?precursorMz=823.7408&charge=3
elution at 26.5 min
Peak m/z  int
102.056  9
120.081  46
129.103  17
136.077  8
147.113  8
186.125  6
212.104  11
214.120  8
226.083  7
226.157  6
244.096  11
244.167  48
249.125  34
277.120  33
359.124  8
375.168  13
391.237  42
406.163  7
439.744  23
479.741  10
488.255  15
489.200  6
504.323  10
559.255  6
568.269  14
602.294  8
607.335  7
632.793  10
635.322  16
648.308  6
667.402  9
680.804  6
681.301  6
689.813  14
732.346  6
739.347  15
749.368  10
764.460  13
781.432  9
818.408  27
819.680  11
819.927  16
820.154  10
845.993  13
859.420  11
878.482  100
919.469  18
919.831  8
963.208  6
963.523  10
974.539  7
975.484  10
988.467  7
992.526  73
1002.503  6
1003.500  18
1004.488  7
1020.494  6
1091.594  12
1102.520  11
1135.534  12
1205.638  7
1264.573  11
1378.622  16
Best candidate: M(ox)KDM(ox)ARAWIENVLDAVAANYR
Chance of being right: 0.30
Alternatives: M(ox)KDM(ox)ARAWIEVNLDAVAANYR, probability 0.30; something unlisted, probability 0.40
What each peak is, assuming the first: 102.056 immonium E, 136.077 immonium Y, 488.255 y9-17^2, 568.269 b9^2, 632.793 b10^2, 680.804 b11-18^2, 681.301 b11-17^2, 689.813 b11^2, 739.347 b12^2, 975.484 y9-17, 992.526 y9, 1091.594 y10, 1135.534 b9, 1205.638 y11, 1264.573 b10, 1378.622 b11

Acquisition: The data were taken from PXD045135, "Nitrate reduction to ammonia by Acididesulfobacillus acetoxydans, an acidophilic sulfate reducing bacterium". Organism: Acididesulfobacillus acetoxydans. Conditions of this sample: strain: DSM 29876; material: cells; medium: anoxic basal medium with glycerol and yeast extract; time: mid-exponential phase; treatment: sulfate as electron acceptor (20 mM sulfate). The digest was prepared with trypsin. Spectra from Orbitrap Exploris 480, fragmentation method HCD.